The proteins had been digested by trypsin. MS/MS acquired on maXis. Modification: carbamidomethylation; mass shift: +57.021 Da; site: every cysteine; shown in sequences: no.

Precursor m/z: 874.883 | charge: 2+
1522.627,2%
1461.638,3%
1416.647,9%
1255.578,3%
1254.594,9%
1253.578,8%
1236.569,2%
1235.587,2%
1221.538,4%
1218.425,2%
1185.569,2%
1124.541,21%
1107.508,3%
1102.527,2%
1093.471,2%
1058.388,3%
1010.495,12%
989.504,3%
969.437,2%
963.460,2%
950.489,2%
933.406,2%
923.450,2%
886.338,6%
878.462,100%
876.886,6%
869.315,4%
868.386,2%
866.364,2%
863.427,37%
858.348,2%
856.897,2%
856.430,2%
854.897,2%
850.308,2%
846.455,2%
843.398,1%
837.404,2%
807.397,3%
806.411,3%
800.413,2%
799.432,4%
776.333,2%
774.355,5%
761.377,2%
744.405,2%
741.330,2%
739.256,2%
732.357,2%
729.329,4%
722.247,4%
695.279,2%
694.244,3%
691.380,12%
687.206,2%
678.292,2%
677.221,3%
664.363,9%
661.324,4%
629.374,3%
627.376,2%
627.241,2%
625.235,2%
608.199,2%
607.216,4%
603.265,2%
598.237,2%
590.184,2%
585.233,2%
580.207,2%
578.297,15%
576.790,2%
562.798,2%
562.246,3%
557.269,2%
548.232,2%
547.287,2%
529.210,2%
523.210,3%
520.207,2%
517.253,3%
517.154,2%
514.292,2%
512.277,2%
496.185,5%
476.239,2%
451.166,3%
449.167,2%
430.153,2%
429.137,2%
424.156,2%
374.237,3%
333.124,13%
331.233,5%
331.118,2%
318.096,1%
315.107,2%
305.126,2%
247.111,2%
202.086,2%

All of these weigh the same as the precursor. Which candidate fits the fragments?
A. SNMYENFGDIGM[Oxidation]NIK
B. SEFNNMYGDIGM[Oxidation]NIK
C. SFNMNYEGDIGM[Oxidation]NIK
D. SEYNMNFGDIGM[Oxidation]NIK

Answer: A, SNMYENFGDIGM[Oxidation]NIK. Counting the matched b and y ions gives 16 for A, 7 for B, 7 for C and 11 for D.

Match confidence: 99%
Assigned peaks:
ion	m/z
b_2	202.09
a_3	305.13
b_3-H2O	315.11
b_3	333.12
y_3	374.24
internal-MYE	424.16
b_4	496.19
y_5	578.30
b_5-H2O	607.22
b_5-NH3	608.20
b_5	625.24
y_6	691.38
b_6-NH3	722.25
y_13++	774.36
y_8-CH4SO	799.43
y_7	806.41
a_7	858.35
y_8	863.43
precursor-NH3++	866.36
b_7-NH3	869.32
b_7	886.34
y_9	1010.50
b_9	1058.39
y_10-NH3	1107.51
y_10	1124.54
y_11-H2O	1235.59
y_11-NH3	1236.57
y_11	1253.58
y_12	1416.65